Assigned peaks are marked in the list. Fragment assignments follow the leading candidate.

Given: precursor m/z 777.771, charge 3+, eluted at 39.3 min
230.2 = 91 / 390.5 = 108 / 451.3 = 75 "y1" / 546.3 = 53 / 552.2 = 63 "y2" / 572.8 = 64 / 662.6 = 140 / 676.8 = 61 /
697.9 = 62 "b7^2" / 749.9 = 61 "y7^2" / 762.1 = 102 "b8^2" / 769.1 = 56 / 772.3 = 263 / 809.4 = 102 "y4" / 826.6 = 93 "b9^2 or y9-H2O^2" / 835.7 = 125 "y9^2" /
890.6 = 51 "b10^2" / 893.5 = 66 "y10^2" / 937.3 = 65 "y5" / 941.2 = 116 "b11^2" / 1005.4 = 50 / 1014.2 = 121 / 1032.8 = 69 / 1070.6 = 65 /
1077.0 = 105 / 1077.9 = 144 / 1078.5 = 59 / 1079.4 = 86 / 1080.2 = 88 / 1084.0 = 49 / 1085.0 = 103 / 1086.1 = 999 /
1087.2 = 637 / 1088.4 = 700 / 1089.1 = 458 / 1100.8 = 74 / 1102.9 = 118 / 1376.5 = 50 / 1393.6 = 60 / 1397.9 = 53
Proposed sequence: [+304.2071]-LEDGNK[+304.2071]EQEQTK[+304.2071] (high, 99%)
Elemental formula: C81[13C]21H170N20[15N]6O34
Monoisotopic mass: 2330.2899 Da
Bond coverage: 7 of 11
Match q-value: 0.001
Protein match: Golgin subfamily A member 4 (GOLGA4, Q13439)
Measured neutral mass: 2330.291 Da
Order taken from the database: L1-E2, G4-N5, K6-E7, E9-Q10

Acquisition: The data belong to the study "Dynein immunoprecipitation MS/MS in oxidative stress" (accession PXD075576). The sample derives from Homo sapiens. Dynein immunoprecipitation; on-bead reduction, alkylation, trypsin digestion; TMTpro 18plex labelling, pooled, high-pH reverse-phase fractionation; nanoLC C18 on Orbitrap Eclipse with FAIMS (three compensation voltages), real-time search SPS-MS3 reporter quantification. For digestion, trypsin was used. MS/MS on Orbitrap Eclipse, fragmentation by HCD. Fragment masses are of low resolution, good to about 0.5 m/z.